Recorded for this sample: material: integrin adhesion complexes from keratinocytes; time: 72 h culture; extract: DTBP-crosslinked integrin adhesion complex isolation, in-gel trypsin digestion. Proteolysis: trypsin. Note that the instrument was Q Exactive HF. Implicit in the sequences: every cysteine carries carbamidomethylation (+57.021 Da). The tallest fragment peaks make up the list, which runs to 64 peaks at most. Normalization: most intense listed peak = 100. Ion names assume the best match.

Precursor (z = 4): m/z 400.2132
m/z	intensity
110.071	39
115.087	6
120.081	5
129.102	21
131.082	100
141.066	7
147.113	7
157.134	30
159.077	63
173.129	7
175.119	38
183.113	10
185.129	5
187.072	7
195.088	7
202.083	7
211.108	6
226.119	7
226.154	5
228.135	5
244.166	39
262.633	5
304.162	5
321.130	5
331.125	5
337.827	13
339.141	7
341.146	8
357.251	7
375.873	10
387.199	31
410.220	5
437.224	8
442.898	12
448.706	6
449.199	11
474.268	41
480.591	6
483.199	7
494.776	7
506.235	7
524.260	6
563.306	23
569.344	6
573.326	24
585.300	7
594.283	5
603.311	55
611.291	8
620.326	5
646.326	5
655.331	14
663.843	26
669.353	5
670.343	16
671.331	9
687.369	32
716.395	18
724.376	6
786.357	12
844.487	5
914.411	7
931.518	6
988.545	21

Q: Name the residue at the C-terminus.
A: The residue is arginine (R).

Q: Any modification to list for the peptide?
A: No modification to report.

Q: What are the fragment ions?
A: 110.07 [imm H], 131.08 [a2], 141.07 [b2-H2O], 157.13 [AI-CO internal], 159.08 [b2], 175.12 [y1], 185.13 [AI internal], 187.07 [EG internal], 195.09 [HG internal], 202.08 [SN internal], 244.17 [a3], 304.16 [y2], 321.13 [SNH-H2O internal], 339.14 [SNH internal], 375.87 [y10^3], 442.90 [y12^3], 474.27 [y4], 480.59 [y13^3], 494.78 [y9^2], 563.31 [y10^2], 585.30 [y5-H2O], 603.31 [y5], 620.33 [y11^2], 655.33 [y12-NH3^2], 663.84 [y12^2], 716.40 [y6], 844.49 [y7], 931.52 [y8], 988.55 [y9]

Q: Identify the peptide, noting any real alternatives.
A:
1. SAISNHGSKIEGLER	very high

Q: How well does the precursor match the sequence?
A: Compared with the calculated m/z (400.2128), the error amounts to +1.1 ppm.

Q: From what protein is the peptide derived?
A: Laminin subunit alpha-3 (LAMA3, Q16787), residues 1879 to 1893.

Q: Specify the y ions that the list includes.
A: y1, y2, y4, y5, y6, y7, y8, y9, y10, y11, y12 and y13.

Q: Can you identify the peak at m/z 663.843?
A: Peak at m/z 663.843, assigned y12^2: the last 12 residues (SNHGSKIEGLER), charge 2+.